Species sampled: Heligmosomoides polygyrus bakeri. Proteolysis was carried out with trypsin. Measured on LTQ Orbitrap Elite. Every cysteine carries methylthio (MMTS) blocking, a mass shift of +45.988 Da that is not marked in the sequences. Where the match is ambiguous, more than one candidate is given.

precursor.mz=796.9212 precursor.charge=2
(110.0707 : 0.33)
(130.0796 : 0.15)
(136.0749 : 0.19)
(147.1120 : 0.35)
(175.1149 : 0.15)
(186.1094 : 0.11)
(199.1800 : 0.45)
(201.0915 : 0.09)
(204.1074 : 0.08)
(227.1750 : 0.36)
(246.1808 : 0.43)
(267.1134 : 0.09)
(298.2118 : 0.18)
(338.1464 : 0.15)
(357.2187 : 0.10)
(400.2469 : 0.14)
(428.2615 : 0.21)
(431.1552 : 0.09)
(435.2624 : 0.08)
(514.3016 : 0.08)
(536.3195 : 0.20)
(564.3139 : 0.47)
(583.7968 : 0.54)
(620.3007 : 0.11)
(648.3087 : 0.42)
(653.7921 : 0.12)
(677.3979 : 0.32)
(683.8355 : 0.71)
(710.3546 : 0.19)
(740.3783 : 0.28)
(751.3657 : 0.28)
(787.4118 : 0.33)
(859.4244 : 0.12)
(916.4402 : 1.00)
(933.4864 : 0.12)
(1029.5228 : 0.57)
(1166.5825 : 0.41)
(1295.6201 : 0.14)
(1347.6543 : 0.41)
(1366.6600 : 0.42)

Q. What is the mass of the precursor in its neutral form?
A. 1591.828 Da, obtained as 2 × (m/z − 1.00728).

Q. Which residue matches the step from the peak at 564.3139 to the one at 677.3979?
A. The separation is 113.0840, consistent with leucine or isoleucine (L/I) at residue mass 113.0841.

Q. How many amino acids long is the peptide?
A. Peptide length = 14 residues.

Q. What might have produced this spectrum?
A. IIAEHLGSFSYEVK (confidence 99%)

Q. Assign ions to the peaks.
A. {"147.1120": "y(1)+", "246.1808": "y(2)+", "859.4244": "y(7)+", "916.4402": "y(8)+", "1029.5228": "y(9)+", "1166.5825": "y(10)+", "583.7968": "y(10)++", "1295.6201": "y(11)+", "648.3087": "y(11)++", "1366.6600": "y(12)+", "683.8355": "y(12)++", "740.3783": "y(13)++", "227.1750": "b(2)+", "298.2118": "b(3)+", "564.3139": "b(5)+", "677.3979": "b(6)+", "1347.6543": "b(12)+", "199.1800": "a(2)+", "536.3195": "a(5)+", "338.1464": "internal-AEH", "110.0707": "imm H", "136.0749": "imm Y"}